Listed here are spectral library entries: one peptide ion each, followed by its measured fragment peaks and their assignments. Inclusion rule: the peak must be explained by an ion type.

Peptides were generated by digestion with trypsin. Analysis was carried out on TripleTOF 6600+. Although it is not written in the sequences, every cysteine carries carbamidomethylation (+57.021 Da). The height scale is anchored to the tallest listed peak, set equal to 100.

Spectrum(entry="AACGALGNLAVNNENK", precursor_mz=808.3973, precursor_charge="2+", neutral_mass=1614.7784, mz_array=[133.0433,303.1140,358.1346,360.1350,403.1762,431.1684,544.2572,601.2734,618.2892,717.3661,788.3901,799.8917,828.4020,882.4110,1072.5410,1185.6412,1256.6500], intensity_array=[30.0,40.0,20.0,20.0,40.0,80.0,70.0,20.0,70.0,100.0,80.0,60.0,60.0,20.0,60.0,20.0,24.3], ion=["imm. C(cam)","b3","int. NNE","b4","a5","b5","b6","b7","y5","y6","y7","p-NH3^2+","b9","b10-NH3","y10","y11","y12"])
Reliability: 99%

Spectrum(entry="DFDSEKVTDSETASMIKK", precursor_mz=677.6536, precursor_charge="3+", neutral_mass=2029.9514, mz_array=[102.0554,104.0525,147.1131,235.1058,263.1017,555.2841,606.3625,671.6595,719.3925,778.4470,818.4047,827.4315,884.9358,1037.4614,1109.5520,1253.5238,1354.5559], intensity_array=[27.3,18.2,18.2,90.9,18.7,18.2,54.5,45.5,27.3,100.0,36.4,18.7,81.8,27.3,18.2,18.2,7.6], ion=["imm. E","imm. M","y1","a2","b2","y10^2+","y5","p-H2O^3+","y13^2+","y7","y15-H2O^2+","y15^2+","y16^2+","b9","y10","b11","b12"])
Reliability: 90%

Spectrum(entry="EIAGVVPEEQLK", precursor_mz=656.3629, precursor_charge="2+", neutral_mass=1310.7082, mz_array=[215.1380,225.1269,243.1354,353.1885,442.2682,452.2528,470.2564,517.2998,551.3215,743.3942,842.4603,941.5348,998.5677,1069.5911], intensity_array=[11.0,8.2,19.2,11.0,8.2,22.0,9.4,8.2,5.5,100.0,38.4,5.5,24.7,41.1], ion=["a2","b2-H2O","b2","b4-H2O","a5","b5-H2O","b5","y4","b6-H2O","y6","y7","y8","y9","y10"])
Reliability: 99%